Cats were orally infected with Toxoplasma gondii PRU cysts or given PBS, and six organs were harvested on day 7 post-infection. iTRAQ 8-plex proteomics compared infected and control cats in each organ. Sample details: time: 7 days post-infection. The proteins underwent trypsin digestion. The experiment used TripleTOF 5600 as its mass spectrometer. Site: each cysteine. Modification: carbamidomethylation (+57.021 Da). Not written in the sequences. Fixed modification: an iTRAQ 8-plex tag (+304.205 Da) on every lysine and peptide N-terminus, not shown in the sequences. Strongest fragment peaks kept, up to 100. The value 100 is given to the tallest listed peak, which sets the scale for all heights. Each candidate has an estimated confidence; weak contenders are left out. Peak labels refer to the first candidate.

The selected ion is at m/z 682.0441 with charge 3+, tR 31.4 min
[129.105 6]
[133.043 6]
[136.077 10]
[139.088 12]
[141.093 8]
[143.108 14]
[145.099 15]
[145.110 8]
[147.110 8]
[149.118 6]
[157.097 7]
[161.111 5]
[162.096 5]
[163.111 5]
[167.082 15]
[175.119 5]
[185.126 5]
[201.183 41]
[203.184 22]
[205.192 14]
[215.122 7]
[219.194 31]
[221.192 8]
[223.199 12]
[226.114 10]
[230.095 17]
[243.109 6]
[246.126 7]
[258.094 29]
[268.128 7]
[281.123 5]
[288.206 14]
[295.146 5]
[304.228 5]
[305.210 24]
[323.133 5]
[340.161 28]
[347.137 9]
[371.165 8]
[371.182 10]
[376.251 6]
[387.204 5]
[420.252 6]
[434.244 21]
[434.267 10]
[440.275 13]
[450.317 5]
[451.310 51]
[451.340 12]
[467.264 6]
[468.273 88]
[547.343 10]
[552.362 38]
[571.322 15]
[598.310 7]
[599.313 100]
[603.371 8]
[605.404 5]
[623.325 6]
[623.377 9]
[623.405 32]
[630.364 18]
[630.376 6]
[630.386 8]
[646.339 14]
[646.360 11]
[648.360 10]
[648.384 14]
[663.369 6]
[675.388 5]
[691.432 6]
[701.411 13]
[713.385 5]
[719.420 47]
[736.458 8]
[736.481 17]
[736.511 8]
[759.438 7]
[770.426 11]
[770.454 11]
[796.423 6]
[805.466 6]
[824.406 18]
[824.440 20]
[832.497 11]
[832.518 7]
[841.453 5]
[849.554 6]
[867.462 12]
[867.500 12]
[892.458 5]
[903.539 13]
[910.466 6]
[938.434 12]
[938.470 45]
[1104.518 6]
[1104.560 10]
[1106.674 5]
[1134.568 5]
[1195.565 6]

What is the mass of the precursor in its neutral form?
Neutral mass = 3 × (m/z − 1.00728) = 2043.110 Da.

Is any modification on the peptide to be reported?
Modifications to report: none.

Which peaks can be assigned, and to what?
y1 (451.310), y2 (552.362), y3 (623.405), y4 (736.481), y7 (1106.674), b1 (468.273), b2 (599.313), b4 (824.440), b5 (938.470), b7 (1195.565), y3-H2O (605.404), a1 (440.275), a2 (571.322), PQN internal (340.161), CII internal (387.204), imm(C(cam)) (133.043), imm(Y) (136.077), tag ion (305.210)

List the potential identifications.
YMPQNPCIIATK
Conf.: confident
Also possible: nothing close

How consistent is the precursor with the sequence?
Against the calculated m/z of 682.0442, the error is -0.1 ppm.

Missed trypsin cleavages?
No missed cleavages.

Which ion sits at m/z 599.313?
The signal at m/z 599.313 is annotated b2: the first 2 residues (YM), charge 1+.